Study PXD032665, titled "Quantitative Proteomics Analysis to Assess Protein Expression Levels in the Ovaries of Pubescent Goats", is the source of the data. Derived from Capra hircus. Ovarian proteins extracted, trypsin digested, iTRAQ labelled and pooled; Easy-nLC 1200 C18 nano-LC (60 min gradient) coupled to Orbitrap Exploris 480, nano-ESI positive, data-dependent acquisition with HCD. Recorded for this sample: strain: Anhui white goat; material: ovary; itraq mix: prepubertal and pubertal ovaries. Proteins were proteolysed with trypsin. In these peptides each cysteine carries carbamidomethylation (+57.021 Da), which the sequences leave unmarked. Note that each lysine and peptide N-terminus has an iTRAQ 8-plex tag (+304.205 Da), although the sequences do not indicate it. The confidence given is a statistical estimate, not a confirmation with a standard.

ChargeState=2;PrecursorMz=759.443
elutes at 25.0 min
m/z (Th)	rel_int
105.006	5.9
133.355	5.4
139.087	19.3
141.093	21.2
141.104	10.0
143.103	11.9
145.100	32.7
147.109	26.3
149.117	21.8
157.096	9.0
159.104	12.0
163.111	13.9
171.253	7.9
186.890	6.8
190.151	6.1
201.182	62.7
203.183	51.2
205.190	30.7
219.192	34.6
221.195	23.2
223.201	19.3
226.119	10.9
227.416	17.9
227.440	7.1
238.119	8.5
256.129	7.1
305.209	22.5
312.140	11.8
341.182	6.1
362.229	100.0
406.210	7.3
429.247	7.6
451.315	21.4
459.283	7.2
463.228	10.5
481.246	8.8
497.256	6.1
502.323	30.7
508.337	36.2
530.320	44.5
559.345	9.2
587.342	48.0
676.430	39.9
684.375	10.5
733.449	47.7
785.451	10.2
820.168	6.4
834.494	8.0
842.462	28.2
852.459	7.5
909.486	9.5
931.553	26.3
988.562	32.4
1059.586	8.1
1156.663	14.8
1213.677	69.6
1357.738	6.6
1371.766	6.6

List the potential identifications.
GPAGPTGPAGK
Conf.: 99%

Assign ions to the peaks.
- internal PAG, 226.119
- internal GPT-H2O, 238.119
- internal GPT, 256.129
- intact tag, 305.209
- b1, 362.229
- y1, 451.315
- b2, 459.283
- a3, 502.323
- y2, 508.337
- b3, 530.320
- a4, 559.345
- b4, 587.342
- y4, 676.430
- y5, 733.449
- b6, 785.451
- y6, 834.494
- b7, 842.462
- y7, 931.553
- y8, 988.562
- y9, 1059.586
- y10, 1156.663

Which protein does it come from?
Collagen type I alpha 2 chain (COL1A2, A0A452G3V6), residues 816 to 826; it is shared, with other genes numbering 6.